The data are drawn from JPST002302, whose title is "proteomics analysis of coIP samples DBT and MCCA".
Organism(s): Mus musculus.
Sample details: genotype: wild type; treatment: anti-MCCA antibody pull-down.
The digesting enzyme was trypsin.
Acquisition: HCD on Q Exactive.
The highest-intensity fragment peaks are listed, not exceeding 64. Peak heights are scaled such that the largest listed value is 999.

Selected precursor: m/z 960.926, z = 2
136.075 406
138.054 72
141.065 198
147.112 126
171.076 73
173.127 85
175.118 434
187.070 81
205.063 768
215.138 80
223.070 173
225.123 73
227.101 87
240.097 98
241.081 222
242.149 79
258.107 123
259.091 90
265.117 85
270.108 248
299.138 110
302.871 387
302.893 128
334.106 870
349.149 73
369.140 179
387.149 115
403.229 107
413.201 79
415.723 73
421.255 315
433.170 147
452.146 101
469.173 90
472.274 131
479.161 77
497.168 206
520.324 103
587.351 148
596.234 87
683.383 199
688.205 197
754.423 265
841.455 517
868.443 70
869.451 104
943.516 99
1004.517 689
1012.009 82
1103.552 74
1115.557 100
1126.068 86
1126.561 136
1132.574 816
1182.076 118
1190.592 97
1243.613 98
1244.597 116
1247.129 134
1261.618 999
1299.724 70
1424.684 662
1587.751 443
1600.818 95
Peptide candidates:
#1 M(ox)GEYYEQYSAYVFVR - high, 99%
Modifications: oxidation on M1
Monoisotopic mass: 1919.8400 Da
Share of listed intensity explained: 68%
From protein: Myomesin-1 (Myom1, Q62234)
Residues: 466-480
Residues whose order the peaks leave open: M1-G2, F13-V14
Marked peaks: 136.075 is imm. Y; 141.065 is b2-CH4SO; 175.118 is y1; 187.070 is internal-GE; 205.063 is b2; 240.097 is internal-EQ-H2O; 258.107 is internal-EQ; 270.108 is b3-CH4SO; 334.106 is b3; 421.255 is y3; 433.170 is b4-CH4SO; 469.173 is a4; 479.161 is b4-H2O; 497.168 is b4; 520.324 is y4; 596.234 is b5-CH4SO; 683.383 is y5; 754.423 is y6; 841.455 is y7; 1004.517 is y8; 1115.557 is y9-NH3; 1132.574 is y9; 1243.613 is y10-H2O; 1244.597 is y10-NH3; 1261.618 is y10; 1424.684 is y11; 1587.751 is y12